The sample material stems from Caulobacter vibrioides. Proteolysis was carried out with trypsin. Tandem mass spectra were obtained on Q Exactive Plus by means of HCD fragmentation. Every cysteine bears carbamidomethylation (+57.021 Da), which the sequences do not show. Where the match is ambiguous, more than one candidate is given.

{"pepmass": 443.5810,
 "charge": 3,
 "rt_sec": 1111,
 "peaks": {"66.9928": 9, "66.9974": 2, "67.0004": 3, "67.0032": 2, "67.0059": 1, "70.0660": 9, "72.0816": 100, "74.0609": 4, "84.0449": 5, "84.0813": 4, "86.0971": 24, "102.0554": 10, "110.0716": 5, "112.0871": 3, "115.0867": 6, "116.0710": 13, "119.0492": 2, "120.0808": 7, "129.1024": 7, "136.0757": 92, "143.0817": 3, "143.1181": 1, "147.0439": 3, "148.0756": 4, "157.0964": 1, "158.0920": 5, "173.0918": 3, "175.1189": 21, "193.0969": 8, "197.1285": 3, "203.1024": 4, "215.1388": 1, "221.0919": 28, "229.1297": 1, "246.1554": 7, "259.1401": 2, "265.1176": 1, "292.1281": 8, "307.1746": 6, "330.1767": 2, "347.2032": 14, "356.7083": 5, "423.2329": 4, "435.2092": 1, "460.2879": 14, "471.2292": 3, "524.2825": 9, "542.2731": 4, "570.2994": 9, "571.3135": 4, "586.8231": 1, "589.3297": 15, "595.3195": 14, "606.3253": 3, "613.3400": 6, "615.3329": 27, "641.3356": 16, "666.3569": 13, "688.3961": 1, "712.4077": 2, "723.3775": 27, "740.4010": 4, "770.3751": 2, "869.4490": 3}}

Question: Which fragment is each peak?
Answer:
72.0816 → imm V
615.3329 → y12^2
723.3775 → b8-17
86.0971 → imm L/I
175.1189 → y1
641.3356 → b7
589.3297 → y5
460.2879 → y4
347.2032 → y3
102.0554 → imm E
570.2994 → b6
246.1554 → y2
129.1024 → a2
613.3400 → a7
158.0920 → y1-17
84.0449 → imm E-18
74.0609 → imm T
740.4010 → b8
571.3135 → y5-18
869.4490 → b9
173.0918 → int(TA)
606.3253 → y12-18^2
197.1285 → int(LT-18)
112.0871 → imm R-17
712.4077 → a8
330.1767 → y3-17
229.1297 → y2-17
586.8231 → y11^2
157.0964 → b2
688.3961 → y6
215.1388 → int(LT)

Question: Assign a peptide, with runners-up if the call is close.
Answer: VGGRAEAVELTAR - very high

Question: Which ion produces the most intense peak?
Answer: m/z 72.0816 is labelled imm V, which refers to the immonium ion of valine.